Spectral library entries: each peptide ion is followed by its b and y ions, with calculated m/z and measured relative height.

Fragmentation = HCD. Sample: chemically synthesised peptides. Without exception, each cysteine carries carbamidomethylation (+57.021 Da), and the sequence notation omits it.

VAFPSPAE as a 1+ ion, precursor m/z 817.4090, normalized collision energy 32
{171.113, 50}(b2) {219.098, 50}(y2) {316.150, 1000}(y3) {318.181, 80}(b3) {403.182, 150}(y4) {415.234, 20}(b4) {500.235, 470}(y5) {502.266, 30}(b5) {647.304, 150}(y6)

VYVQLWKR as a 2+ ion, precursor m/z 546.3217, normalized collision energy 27
{175.119, 231}(y1) {263.139, 923}(b2) {303.214, 77}(y2) {362.207, 154}(b3) {365.722, 77}(y5^2) {415.256, 769}(y6^2) {489.293, 308}(y3) {496.787, 769}(y7^2) {602.377, 385}(y4) {730.436, 692}(y5)
{829.504, 1000}(y6) {992.568, 154}(y7)

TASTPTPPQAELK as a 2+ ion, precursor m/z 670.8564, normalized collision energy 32
{147.113, 50}(y1) {173.092, 410}(b2) {260.124, 90}(b3) {260.197, 70}(y2) {361.172, 40}(b4) {391.724, 350}(y7^2) {442.248, 30}(y8^2) {460.277, 30}(y4) {490.774, 180}(y9^2) {541.298, 50}(y10^2)
{588.335, 10}(y5) {685.388, 100}(y6) {782.441, 1000}(y7) {883.488, 110}(y8) {980.541, 770}(y9) {1081.589, 50}(y10) {1168.621, 90}(y11)